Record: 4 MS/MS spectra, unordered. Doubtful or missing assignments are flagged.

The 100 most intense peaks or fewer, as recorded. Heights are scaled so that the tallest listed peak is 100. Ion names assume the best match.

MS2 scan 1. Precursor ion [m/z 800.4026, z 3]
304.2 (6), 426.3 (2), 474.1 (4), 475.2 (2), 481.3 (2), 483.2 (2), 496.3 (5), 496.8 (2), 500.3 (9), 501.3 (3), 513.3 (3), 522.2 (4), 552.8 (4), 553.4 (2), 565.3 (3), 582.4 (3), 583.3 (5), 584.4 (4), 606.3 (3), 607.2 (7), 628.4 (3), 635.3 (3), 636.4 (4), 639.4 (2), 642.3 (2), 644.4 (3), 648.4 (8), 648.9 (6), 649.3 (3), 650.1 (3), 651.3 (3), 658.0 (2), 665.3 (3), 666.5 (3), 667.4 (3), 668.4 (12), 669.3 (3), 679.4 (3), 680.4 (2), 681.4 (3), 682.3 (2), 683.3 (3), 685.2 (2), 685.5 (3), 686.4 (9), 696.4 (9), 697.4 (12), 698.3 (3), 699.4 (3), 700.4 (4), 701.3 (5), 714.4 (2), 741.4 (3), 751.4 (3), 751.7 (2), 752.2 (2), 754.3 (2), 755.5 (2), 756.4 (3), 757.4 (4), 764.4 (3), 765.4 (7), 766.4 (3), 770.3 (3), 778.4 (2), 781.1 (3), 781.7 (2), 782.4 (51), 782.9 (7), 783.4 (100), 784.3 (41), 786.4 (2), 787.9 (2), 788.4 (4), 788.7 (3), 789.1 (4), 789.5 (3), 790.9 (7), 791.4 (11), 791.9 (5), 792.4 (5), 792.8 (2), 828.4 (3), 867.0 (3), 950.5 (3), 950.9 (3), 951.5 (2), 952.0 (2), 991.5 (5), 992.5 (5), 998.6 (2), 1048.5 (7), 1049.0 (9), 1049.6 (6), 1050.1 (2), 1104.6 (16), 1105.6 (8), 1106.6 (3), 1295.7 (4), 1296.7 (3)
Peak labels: y7 = 783.4, y7 iso1 = 784.3, b6 = 1104.6, b3-NH3 = 697.4, y6 = 668.4, b16 2+ = 1049.0, a3 = 686.4, y4 = 500.3, b6 iso1 = 1105.6, y12 2+ = 648.4, y7-H2O = 765.4, y2 = 304.2, b5 = 991.5, y12 = 1295.7, b3-NH3 iso1 = 698.3, y6 iso1 = 669.3, b4 = 828.4, y4 iso1 = 501.3, b3 = 714.4, y5-H2O = 553.4, y14 2+ = 786.4, y9 = 998.6
Peptide: (+304.21)-DFFNYLPLSSQDPAPVRE [0.99]

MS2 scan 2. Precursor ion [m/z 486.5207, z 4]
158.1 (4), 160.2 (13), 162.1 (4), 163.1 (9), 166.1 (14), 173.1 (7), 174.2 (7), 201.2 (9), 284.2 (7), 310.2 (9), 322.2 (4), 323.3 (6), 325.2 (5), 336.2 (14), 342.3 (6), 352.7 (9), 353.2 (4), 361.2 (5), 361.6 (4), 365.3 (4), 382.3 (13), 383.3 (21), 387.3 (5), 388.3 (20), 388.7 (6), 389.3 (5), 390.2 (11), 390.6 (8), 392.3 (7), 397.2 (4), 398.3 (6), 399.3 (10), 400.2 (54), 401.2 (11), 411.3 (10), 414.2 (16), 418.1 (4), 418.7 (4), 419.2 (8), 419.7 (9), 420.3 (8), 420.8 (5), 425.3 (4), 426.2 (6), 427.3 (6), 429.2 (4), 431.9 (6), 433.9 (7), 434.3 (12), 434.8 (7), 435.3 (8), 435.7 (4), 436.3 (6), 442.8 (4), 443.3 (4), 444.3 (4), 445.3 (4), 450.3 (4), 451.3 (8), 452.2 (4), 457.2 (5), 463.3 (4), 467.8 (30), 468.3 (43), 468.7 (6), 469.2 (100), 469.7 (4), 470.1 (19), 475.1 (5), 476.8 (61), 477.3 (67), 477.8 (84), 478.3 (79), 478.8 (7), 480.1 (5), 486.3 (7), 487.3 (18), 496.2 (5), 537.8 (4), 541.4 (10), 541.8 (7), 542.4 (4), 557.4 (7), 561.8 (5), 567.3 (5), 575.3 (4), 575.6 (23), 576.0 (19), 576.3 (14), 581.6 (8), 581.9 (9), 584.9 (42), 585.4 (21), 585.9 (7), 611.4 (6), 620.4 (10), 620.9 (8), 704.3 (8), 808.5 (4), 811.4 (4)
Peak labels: y5 2+ = 468.3, y7 2+ = 584.9, b7 2+ = 388.3, y8 3+ = 414.2, y8 2+ = 620.4, y4 2+ or b4-H2O = 411.3, y6 2+ = 541.4, y12 3+ = 581.9, b2 = 201.2, b6 = 704.3, b5 = 557.4, a2 = 173.1, b4 = 429.2
Peptide: SLNNQFASFIDK(+304.21)VR [0.80]

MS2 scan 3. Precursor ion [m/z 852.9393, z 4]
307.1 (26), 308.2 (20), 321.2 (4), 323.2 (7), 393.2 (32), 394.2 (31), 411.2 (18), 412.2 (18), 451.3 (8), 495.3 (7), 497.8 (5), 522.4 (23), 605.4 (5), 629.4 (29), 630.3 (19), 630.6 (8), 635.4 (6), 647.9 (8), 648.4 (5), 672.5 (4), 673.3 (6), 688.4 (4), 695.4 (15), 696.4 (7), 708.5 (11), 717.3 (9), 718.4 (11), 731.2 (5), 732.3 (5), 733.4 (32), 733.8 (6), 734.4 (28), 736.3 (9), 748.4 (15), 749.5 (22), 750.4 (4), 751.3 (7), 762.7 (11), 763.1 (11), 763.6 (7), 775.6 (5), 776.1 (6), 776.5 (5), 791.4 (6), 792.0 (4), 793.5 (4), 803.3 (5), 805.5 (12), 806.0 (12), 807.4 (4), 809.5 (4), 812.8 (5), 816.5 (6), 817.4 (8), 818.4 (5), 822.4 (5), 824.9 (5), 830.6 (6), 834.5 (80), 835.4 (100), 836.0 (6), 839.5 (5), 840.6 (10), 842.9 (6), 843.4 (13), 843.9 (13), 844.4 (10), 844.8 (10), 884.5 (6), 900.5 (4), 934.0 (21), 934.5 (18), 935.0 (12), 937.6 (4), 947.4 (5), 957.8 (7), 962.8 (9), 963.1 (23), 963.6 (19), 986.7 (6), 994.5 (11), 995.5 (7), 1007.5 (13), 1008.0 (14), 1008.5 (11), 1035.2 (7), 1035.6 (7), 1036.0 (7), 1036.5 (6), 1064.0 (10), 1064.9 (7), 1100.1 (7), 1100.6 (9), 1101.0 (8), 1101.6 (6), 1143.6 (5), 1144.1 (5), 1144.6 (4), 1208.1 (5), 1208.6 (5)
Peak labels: y2 = 522.4, b14 2+ = 934.0, a7 = 963.6, b15 2+ = 1008.0, y4-NH3 = 805.5, y6 = 994.5, y3 = 708.5, b17 2+ = 1100.6, y1 = 451.3, b9 2+ = 647.9, y6 iso1 = 995.5, b16 2+ = 1036.0, b13 2+ = 884.5, y4 = 822.4, y5 = 937.6
Peptide: (+304.21)-SGPFGQIFRPDNFVFGQSGAGN(+0.98)NWAK(+304.21) as its M+1 isotope [0.65]; (+304.21)-SGPFGQIFRPDNFVFGQSGAGNN(+0.98)WAK(+304.21) as its M+1 isotope [0.10]; (+304.21)-SGPFGQIFRPDNFVFGQ(+0.98)SGAGN(+0.98)NWAK(+304.21) [0.10]

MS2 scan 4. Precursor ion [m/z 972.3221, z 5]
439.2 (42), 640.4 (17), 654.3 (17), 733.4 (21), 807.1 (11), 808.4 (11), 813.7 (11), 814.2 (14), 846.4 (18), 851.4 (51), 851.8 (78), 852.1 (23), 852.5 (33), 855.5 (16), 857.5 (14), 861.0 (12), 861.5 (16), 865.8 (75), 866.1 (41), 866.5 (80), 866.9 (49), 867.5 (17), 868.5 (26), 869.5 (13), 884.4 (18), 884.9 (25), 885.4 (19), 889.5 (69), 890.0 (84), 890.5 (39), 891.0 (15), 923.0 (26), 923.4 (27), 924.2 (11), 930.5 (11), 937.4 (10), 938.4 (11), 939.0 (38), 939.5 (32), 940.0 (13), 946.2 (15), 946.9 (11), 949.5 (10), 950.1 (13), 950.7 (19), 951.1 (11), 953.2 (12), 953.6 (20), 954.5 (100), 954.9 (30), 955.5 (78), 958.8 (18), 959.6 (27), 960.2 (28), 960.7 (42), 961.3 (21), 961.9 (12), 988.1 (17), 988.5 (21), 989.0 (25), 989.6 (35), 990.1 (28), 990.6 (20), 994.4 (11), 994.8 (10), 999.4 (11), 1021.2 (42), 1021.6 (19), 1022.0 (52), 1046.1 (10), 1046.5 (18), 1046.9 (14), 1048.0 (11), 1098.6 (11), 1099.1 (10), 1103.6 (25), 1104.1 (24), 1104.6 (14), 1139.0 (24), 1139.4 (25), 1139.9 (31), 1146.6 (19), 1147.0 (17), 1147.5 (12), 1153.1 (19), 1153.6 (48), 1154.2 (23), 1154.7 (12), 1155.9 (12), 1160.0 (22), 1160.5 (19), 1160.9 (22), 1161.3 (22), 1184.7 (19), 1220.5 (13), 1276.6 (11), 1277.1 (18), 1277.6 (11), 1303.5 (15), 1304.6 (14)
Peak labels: y13 2+ = 889.5, y18 2+ = 1153.6, y14 2+ = 939.0, y15 2+ = 989.6, y8 = 959.6, y17 2+ = 1103.6, y6 = 733.4, y7 = 846.4, b13 2+ = 1098.6
Peptide: (+304.21)-NYSPYYNTIDDLK(+304.21)DQIVDLTVGNNK(+304.21)TLLDIDNTR as its M+1 isotope [0.60]; (+304.21)-N(+0.98)YSPYYNTIDDLK(+304.21)DQIVDLTVGNNK(+304.21)TLLDIDNTR [0.15]; (+304.21)-NYSPYYNTIDDLK(+304.21)DQIVDLTVGN(+0.98)NK(+304.21)TLLDIDNTR [0.05]
The extra dalton could be deamidation or an isotope peak.

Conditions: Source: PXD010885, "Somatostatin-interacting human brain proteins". The analysed material came from Homo sapiens. Sample details: material: brain frontal lobe extract; clinical group: non-dementia postmortem; extract: streptavidin affinity capture eluate with biotinylated somatostatin peptide baits; mixed baits: SST28, SST14, SST14Δ7–10 control. Cleaved with trypsin. Which instrument and fragmentation? Orbitrap Fusion ETD and CID. Fragment m/z values are accurate only to about 0.5.